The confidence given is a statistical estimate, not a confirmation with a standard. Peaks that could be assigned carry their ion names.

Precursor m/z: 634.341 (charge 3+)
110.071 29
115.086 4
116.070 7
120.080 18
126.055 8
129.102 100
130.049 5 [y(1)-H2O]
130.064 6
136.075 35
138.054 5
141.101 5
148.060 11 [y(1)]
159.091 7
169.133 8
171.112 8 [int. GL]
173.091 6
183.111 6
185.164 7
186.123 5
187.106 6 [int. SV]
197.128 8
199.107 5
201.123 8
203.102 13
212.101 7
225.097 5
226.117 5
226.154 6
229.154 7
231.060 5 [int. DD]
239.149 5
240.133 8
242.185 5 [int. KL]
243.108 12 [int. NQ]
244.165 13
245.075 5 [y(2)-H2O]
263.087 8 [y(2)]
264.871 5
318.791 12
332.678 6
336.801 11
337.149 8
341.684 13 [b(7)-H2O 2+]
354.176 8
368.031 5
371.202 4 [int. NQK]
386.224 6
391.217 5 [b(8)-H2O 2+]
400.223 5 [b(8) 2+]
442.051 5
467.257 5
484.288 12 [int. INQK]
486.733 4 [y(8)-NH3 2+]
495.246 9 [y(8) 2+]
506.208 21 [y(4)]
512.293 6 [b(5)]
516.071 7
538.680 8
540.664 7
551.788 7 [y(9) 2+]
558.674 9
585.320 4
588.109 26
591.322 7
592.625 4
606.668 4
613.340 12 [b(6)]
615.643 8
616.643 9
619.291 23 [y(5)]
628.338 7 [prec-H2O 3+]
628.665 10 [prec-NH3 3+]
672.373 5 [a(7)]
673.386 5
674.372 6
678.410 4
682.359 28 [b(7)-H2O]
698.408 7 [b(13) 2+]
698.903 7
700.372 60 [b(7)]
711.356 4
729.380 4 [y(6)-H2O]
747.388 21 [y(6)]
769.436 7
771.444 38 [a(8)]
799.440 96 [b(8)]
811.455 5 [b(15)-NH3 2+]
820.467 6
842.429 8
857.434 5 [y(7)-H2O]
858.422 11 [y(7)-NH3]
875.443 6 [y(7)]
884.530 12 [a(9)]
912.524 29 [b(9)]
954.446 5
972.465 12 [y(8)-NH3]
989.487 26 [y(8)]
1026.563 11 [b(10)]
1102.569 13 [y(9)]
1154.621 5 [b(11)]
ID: NARGLTSVINQKLKDDE (prob. 0.99)
Modified residues: none; Formula: C79H137N25O29; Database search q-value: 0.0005; Source protein: L-lactate dehydrogenase B chain (LDHB, P07195); Organism: Homo sapiens; Stretches of unproven order: N1-L5, K14-D15

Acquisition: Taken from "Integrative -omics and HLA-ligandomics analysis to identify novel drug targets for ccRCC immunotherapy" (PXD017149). The sample was taken from Homo sapiens. Sample details: material: tumor tissue; clinical group: clear cell renal cell carcinoma; extract: HLA class II peptides (Tü39 and L243 immunoprecipitation). The peptides were not produced by a protease digestion step. Fragmentation by HCD; spectra measured on LTQ Orbitrap.